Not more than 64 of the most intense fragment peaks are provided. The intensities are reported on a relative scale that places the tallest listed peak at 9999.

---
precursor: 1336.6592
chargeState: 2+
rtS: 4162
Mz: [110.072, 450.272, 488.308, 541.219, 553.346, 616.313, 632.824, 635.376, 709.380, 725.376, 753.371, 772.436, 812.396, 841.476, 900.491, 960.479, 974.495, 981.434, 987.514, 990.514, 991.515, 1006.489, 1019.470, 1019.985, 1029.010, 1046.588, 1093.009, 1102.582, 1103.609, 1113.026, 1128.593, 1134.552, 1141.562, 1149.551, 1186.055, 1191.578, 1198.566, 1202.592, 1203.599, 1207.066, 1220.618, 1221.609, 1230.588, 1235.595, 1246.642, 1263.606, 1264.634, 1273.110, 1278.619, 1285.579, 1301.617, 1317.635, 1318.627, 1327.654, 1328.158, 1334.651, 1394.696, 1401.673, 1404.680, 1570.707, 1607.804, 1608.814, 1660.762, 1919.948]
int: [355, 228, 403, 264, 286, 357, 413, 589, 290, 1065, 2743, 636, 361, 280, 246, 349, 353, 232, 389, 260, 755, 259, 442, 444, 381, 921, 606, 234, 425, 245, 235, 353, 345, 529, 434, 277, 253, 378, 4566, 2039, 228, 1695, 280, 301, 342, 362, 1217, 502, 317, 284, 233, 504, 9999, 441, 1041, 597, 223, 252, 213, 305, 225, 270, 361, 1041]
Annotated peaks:
110.072	imm(H)
488.308	y4
616.313	b6
635.376	y5
725.376	a7
753.371	b7
772.436	y6
900.491	y7
960.479	y18(2+)
1019.470	b20(2+)
1029.010	y19(2+)
1093.009	b21(2+)
1102.582	y9
1149.551	b22(2+)
1207.066	b23(2+)
1230.588	y23(2+)
1263.606	b24(2+)
1278.619	b14
1327.654	parent-H2O(2+)
1328.158	parent-NH3(2+)
1394.696	y11
1607.804	y14
1608.814	y14 iso1
1919.948	y18
Match: LVSGMQHPGSAGGVYETTQHFIDIK
Estimated confidence: near certain, 99%
Modifications: none; Elemental formula: C118H182N32O37S; Precursor error: -1.0 ppm; Bonds covered: 13 of 24; Protein match: Protein ERGIC-53 (LMAN1, P49257); Protein positions: 416-440; Protein's organism: Homo sapiens; Measured neutral mass: 2671.304 Da; Order not fixed by the main ion series: L1-V2, S3-Q6, P8-A11, G12-V14, Y15-E16

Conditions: Sample from Homo sapiens. Conditions of this sample: material: bladder tissue; method: LC-MS/MS, Q Exactive HF. Protein digestion was performed with trypsin. Method used for fragmentation: HCD.